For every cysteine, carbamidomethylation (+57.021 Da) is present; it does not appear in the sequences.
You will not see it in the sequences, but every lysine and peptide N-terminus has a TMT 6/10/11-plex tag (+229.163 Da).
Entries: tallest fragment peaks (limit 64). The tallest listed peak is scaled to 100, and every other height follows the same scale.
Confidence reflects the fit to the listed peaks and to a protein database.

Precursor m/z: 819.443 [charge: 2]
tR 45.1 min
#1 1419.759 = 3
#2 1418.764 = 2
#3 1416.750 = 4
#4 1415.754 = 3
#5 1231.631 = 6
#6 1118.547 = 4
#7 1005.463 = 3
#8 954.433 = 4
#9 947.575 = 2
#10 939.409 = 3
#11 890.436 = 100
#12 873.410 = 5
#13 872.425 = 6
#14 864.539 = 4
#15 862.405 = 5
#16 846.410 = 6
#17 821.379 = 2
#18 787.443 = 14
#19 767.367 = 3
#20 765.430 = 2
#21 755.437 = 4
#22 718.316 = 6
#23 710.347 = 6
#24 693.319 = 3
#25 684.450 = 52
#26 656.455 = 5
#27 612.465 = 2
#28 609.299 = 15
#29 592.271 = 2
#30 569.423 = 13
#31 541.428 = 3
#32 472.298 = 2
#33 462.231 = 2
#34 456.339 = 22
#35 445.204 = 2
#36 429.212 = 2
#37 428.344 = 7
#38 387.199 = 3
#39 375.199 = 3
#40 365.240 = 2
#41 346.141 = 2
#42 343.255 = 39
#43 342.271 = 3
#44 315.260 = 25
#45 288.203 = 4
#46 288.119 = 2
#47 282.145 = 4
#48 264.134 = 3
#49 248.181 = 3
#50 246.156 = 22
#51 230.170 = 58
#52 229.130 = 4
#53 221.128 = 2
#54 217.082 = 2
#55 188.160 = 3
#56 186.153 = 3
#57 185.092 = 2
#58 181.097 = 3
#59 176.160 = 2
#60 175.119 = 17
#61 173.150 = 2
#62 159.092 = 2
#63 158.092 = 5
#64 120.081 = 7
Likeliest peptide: IILDPM[Oxidation]TFSEAR
Match probability: 99%
Modifications: oxidation on M6 | Monoisotopic mass: 1636.8697 Da | Explained intensity: 81% | Backbone bonds with an ion: 10 of 11 | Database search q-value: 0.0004 | Neutral mass: 1636.871 Da | Residues whose order the peaks leave open: P5-M6
Explained peaks: 890.436 (y8-CH4SO), 230.170 (whole tag), 684.450 (b4), 343.255 (b1), 315.260 (a1), 246.156 (y2), 456.339 (b2), 175.119 (y1), 609.299 (y5), 787.443 (parent-CH4SO^2), 569.423 (b3), 428.344 (a2), 120.081 (imm F), 1231.631 (y11-CH4SO), 710.347 (y6), 656.455 (a4), 158.092 (y1-NH3), 229.130 (y2-NH3), 1118.547 (y10-CH4SO), 954.433 (y8), 864.539 (b6-CH4SO), 375.199 (y3), 1005.463 (y9-CH4SO), 541.428 (a3), 693.319 (y6-NH3), 445.204 (y4-NH3), 217.082 (int(SE)), 288.119 (int(SEA)), 346.141 (int(PM[Oxidation]T)), 592.271 (y5-NH3), 462.231 (y4)

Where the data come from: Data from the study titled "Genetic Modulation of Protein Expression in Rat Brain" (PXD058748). Organism: Rattus norvegicus. Recorded for this sample: material: whole brain. The digestion used trypsin. The measurements used Orbitrap Fusion as the mass spectrometer and HCD for fragmentation.